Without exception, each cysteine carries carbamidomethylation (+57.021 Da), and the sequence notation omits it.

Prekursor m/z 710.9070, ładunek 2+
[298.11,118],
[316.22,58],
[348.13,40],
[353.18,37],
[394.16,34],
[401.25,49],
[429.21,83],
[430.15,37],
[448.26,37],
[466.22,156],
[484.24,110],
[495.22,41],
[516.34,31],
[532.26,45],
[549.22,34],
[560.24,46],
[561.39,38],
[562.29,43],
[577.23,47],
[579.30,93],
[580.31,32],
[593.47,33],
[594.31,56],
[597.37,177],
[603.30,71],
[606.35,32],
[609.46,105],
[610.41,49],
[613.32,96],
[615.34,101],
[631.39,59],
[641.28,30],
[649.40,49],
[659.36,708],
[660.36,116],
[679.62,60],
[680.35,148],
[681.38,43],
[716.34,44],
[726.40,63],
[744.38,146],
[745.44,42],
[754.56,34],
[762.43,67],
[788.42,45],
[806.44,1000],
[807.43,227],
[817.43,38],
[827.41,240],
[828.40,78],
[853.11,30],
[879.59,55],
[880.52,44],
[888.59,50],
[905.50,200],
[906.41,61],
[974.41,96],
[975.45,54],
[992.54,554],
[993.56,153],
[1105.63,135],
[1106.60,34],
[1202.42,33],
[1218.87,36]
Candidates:
1) TTLISVFPSINTK - 99%
Precursor error: +1.5 ppm
Observed mass: 1419.799 Da
Residues whose order the peaks leave open: T1-L3, S9-K13
Identified fragments: 562.29: y(5), 659.36: y(6), 806.44: y(7), 905.50: y(8), 992.54: y(9), 1105.63: y(10), 316.22: b(3), 429.21: b(4), 516.34: b(5), 615.34: b(6), 762.43: b(7), 641.28: y(6)-18, 788.42: y(7)-18, 298.11: b(3)-18, 597.37: b(6)-18, 744.38: b(7)-18, 401.25: a(4), 660.36: y(6) isotope, 745.44: b(7)-18 isotope, 807.43: y(7) isotope, 906.41: y(8) isotope, 993.56: y(9) isotope, 1106.60: y(10) isotope

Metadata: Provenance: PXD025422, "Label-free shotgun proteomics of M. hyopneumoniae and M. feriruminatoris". The study covers Mesomycoplasma hyopneumoniae 232 and Mycoplasma feriruminatoris. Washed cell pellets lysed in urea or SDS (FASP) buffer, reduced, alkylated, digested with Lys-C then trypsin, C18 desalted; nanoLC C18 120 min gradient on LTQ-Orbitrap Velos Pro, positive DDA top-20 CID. The sample: strain: 232; material: cells; medium: Hayflick medium without glucose with 0.5% sodium pyruvate; time: 48 h growth. Protein cleavage by trypsin. The peptide ions were fragmented by CID; the mass spectrometer was LTQ Orbitrap Velos. Expect fragment mass errors of up to 0.5 m/z.